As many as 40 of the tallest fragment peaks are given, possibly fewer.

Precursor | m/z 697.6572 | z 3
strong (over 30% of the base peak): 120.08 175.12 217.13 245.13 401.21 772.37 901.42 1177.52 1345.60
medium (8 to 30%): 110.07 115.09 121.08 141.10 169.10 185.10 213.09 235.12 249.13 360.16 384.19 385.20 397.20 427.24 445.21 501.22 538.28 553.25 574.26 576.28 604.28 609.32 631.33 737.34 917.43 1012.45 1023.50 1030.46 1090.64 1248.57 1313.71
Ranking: {"AAPFDPFPAFEEYAHPER": "99%"}
Modified residues: none | Calculated mass: 2089.9534 Da | Precursor mass error: -1.7 ppm | Explained intensity: 81% | Bond coverage: 10 of 17 | Source protein: Thiosulfate sulfurtransferase (thtR, P71121) | Position in protein: 2-19 | Taxon: Corynebacterium glutamicum | Precursor neutral mass: 2089.950 Da | Residues the ladder does not order: A1-F7, P16-E17
Peak labels: y1 175.12 | y3 401.21 | y4 538.28 | y5 609.32 | y6 772.37 | y7 901.42 | y8 1030.46 | y9 1177.52 | y10 1248.57 | y11 1345.60 | y3-NH3 384.19 | y8-H2O 1012.45 | y15-H2O++ 917.43 | a2 115.09 | internal AP-CO 141.10 | internal AP 169.10 | internal PF-CO 217.13 | internal HP 235.12 | internal PF 245.13 | internal PFD 360.16 | internal PAFE 445.21 | internal PFDPF 604.28 | Imm-H 110.07 | Imm-F 120.08

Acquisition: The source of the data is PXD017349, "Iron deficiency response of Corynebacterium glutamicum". Organism of origin: Corynebacterium glutamicum ATCC 13032. Sample conditions: strain: ATCC 13032; genotype: wild type; material: cells; medium: glucose minimal medium; time: late exponential phase; treatment: regular iron; dose: 36 µM iron. Protease for the digest: trypsin. Mass spectrometer: TripleTOF 6600.